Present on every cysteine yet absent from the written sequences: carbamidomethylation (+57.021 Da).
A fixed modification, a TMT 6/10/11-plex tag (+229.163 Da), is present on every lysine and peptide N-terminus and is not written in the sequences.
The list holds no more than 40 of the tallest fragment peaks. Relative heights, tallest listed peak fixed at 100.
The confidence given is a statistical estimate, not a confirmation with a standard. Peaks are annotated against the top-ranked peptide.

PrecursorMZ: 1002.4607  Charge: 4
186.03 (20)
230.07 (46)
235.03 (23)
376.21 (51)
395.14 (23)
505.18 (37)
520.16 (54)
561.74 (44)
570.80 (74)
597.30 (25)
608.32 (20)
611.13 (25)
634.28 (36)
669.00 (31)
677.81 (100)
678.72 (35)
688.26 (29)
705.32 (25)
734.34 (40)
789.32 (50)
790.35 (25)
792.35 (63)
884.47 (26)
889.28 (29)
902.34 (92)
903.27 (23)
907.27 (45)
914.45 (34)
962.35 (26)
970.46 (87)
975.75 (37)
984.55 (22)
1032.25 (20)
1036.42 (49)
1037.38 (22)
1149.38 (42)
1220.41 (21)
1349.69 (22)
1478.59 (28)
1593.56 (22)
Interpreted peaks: 376.21 y1 +K | 505.18 y2 +E | 634.28 y3 +E | 705.32 y4 +A | 792.35 y5 +S | 907.27 y6 +D | 1036.42 y7 +E | 1149.38 y8 +L | 1220.41 y9 +A | 1349.69 y10 +E | 1478.59 y11 +E | 1593.56 y12 +D | 914.45 y14++ +PH | 688.26 b4 | 789.32 b5 +T | 395.14 b5++ | 902.34 b6 +L | 520.16 b7++ +H | 570.80 b8++ +T | 677.81 b10++ +VD | 734.34 b11++ +L | 889.28 y6-H2O | 884.47 b6-H2O | 611.13 y9++ or b9-H2O++ | 962.35 y15-NH3++ or y15-H2O++ | 790.35 b5 iso1 | 903.27 b6 iso1 | 1037.38 y7 iso1
Assignment: SLEETLHTVDLSS(+79.97)DDDLPHDEEALEDSAEEK
Probability correct: 60%
Lower-ranked matches: SLEETLHTVDLS(+79.97)SDDDLPHDEEALEDSAEEK - 35%

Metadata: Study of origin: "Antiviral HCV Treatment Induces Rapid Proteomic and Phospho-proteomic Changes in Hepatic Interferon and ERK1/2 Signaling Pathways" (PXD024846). The sample was taken from Homo sapiens. Experimental condition: material: liver biopsy; clinical group: chronic hepatitis C virus infection; treatment: before and after direct-acting antiviral therapy mixed in TMT plex. Data acquired on Orbitrap Fusion. Expect fragment mass errors of up to 0.5 m/z.